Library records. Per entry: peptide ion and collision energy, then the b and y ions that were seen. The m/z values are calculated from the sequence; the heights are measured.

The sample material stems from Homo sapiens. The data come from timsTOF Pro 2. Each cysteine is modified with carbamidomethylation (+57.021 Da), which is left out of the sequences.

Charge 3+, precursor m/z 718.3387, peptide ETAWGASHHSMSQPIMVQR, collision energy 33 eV
302.135/52 = b3
303.178/29 = y2
372.215/57 = y6^2
402.246/59 = y3
436.245/67 = y7^2
488.214/12 = b4
532.731/71 = b10^2
533.286/59 = y4
545.235/30 = b5
598.251/52 = b11^2
616.273/55 = b6
641.767/82 = b12^2
646.370/56 = y5
657.326/26 = y11^2
705.796/65 = b13^2
725.856/13 = y12^2
743.423/63 = y6
769.372/65 = y13^2
804.890/61 = y14^2
833.401/27 = y15^2
871.482/13 = y7
925.919/30 = b17^2
926.441/39 = y16^2
958.514/13 = y8
961.959/100 = y17^2

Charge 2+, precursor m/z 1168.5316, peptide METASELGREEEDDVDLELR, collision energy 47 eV
288.203/88 = y2
362.138/27 = b3
530.330/61 = y4
744.425/24 = y6
859.452/100 = y7
975.456/51 = b9

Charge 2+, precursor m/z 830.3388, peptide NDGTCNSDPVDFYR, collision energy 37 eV
287.099/54 = b3
388.146/74 = b4
485.251/76 = y3
600.278/26 = y4
749.252/41 = b7
796.399/33 = y6
864.279/27 = b8
911.426/48 = y7
1112.501/100 = y9

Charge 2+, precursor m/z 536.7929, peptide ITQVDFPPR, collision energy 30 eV
272.172/15 = y2
343.198/41 = b3
369.224/63 = y3
516.293/64 = y4
631.320/100 = y5
704.361/16 = b6
730.388/59 = y6
858.447/31 = y7
959.495/14 = y8

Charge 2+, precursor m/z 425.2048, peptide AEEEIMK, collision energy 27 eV
278.153/100 = y2
330.130/28 = b3
391.237/51 = y3
459.172/28 = b4
520.280/31 = y4
572.256/11 = b5
649.323/90 = y5
778.365/49 = y6

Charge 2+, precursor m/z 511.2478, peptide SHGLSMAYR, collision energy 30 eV
225.098/29 = b2
282.120/20 = b3
395.204/10 = b4
627.292/9 = y5
740.376/32 = y6
797.397/100 = y7

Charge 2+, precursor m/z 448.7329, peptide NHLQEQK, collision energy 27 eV
252.109/74 = b2
275.171/99 = y2
365.193/77 = b3
404.214/52 = y3
493.252/65 = b4
532.273/52 = y4
622.294/36 = b5
645.357/100 = y5
750.353/41 = b6
782.416/74 = y6